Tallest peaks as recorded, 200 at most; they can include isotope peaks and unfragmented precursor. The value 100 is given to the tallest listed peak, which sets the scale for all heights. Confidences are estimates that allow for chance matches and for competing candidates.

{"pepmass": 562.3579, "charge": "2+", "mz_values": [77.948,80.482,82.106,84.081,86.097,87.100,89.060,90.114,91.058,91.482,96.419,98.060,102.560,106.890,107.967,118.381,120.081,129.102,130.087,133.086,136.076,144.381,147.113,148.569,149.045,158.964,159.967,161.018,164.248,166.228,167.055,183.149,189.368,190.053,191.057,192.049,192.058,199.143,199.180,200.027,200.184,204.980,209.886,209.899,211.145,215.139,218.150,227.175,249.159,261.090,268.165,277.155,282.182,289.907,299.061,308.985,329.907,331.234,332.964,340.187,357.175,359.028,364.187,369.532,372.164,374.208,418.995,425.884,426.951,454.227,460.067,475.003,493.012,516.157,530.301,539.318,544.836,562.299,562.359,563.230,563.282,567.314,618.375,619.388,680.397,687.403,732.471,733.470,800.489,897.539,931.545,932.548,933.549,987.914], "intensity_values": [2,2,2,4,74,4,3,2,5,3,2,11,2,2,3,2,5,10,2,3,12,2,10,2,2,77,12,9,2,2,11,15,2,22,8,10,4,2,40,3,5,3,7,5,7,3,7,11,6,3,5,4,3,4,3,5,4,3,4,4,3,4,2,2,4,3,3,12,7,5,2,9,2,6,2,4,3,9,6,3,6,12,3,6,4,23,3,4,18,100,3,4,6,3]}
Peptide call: IIPLENIIAK, 99%
Mods: none
Formula: C53H94N12O14
Theoretical neutral mass: 1122.7012 Da
Matched intensity: 47%
Observed mass: 1122.701 Da
Order not fixed by the main ion series: E5-N6
Peak labels:
- 897.54: y8
- 86.10: imm L/I
- 199.18: a2
- 687.40: y6
- 800.49: y7
- 183.15: internal IP-CO
- 567.31: internal PLENI
- 227.18: b2
- 129.10: y1-H2O
- 147.11: y1
- 218.15: y2
- 211.15: internal IP
- 562.36: precursor²⁺
- 454.23: internal PLEN
- 200.18: a2 13C
- 680.40: b6
- 340.19: internal PLE
- 87.10: imm L/I 13C
- 84.08: imm K-NH3
- 357.18: internal LEN
- 331.23: y3
- 130.09: y1-NH3

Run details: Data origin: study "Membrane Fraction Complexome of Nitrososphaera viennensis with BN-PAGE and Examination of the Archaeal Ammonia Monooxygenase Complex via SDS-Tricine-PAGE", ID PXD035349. This one is from Nitrososphaera viennensis EN76. Membrane fractions were isolated by ultracentrifugation, solubilised with DDM and separated by 3-12% BN-PAGE or 15% SDS-Tricine-PAGE. Gel bands were reduced, alkylated and digested with trypsin, chymotrypsin or GluC, then desalted on C18 StageTips. Analysis by nanoLC-MS/MS on a Q Exactive HF-X with HCD. Sample conditions: strain: EN76; material: membrane fraction; medium: freshwater medium with ammonium chloride and pyruvate; setting: continuous bioreactor culture; extract: n-dodecyl-beta-D-maltoside solubilised membrane proteins, gel bands. Protease for the digest: trypsin. Peaks come from MaxQuant's processed lists, in which most multiply charged fragments are given as 1+.